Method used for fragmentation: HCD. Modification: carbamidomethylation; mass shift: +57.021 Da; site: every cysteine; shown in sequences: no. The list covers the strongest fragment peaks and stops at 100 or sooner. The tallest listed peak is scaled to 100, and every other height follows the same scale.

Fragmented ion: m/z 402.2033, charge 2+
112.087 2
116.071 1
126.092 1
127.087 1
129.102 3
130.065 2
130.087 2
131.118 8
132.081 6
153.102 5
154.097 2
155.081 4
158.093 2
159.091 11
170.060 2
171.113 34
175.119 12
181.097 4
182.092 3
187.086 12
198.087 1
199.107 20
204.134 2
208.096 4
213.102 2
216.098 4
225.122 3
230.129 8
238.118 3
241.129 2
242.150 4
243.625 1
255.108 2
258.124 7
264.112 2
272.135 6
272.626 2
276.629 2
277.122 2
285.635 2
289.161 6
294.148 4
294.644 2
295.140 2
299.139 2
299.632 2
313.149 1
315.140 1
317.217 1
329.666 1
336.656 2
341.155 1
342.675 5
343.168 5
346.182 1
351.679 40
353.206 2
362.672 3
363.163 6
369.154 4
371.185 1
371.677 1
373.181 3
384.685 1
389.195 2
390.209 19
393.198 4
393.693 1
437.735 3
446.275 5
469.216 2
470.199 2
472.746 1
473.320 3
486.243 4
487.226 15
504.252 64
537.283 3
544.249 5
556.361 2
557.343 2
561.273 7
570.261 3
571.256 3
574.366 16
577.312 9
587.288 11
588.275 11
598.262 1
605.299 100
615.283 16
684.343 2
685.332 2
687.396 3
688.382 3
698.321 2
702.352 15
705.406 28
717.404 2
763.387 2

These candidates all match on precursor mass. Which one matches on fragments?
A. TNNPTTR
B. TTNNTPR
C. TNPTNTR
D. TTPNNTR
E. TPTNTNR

Option E: TPTNTNR.

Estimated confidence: 99%
Ions assigned: 112.087 [immonium R-NH3], 158.093 [y1-NH3], 171.113 [a2], 175.119 [y1], 181.097 [b2-H2O], 198.087 [internal TN-H2O], 199.107 [b2], 216.098 [internal TN], 243.625 [y4-H2O 2+], 272.135 [y2-NH3], 289.161 [y2], 294.148 [y5-H2O 2+], 295.140 [internal PTN-H2O], 313.149 [internal PTN], 342.675 [y6-H2O 2+], 343.168 [y6-NH3 2+], 351.679 [y6 2+], 373.181 [y3-NH3], 390.209 [y3], 393.198 [prec-H2O 2+], 393.693 [prec-NH3 2+], 486.243 [y4-H2O], 487.226 [y4-NH3], 504.252 [y4], 587.288 [y5-H2O], 588.275 [y5-NH3], 605.299 [y5], 684.343 [y6-H2O], 702.352 [y6]